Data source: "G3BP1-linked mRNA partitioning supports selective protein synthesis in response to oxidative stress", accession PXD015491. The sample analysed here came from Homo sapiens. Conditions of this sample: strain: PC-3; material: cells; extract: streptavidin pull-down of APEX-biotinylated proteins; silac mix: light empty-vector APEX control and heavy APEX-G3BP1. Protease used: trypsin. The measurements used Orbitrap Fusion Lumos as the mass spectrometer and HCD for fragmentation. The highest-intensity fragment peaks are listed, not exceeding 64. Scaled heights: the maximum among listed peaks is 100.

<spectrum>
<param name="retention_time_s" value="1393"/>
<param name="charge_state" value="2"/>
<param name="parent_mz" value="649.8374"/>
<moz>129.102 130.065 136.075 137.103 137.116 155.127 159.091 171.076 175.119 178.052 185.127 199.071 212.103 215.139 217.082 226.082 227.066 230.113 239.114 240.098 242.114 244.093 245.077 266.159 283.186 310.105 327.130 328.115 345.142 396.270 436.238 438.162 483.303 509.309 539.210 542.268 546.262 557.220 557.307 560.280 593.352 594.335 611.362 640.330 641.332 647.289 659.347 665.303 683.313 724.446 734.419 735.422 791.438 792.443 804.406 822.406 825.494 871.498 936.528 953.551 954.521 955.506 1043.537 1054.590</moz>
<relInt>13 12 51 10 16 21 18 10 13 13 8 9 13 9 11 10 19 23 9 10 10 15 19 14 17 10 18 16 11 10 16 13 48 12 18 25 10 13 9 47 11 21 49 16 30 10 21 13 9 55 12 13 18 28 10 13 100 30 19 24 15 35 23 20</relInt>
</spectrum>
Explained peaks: 137.116 y1-H2O; 155.127 y1; 212.103 int. TQ-H2O; 215.139 int. TL; 217.082 a2; 227.066 b2-H2O; 230.113 int. TQ; 245.077 b2; 266.159 y2-NH3; 283.186 y2; 327.130 int. DTQ-H2O; 328.115 b3-H2O; 345.142 int. DTQ; 396.270 y3; 483.303 y4; 557.220 b5-H2O; 593.352 y5-H2O; 594.335 y5-NH3; 611.362 y5; 724.446 y6; 825.494 y7; 936.528 y8-NH3; 953.551 y8; 1054.590 y9
Interpretation: EDTQTLQSLQK[+8.0142]
Confidence: 0.99
Mass error: -0.2 ppm; From protein: Nestin (NES, P48681); Order not fixed by the main ion series: E1-D2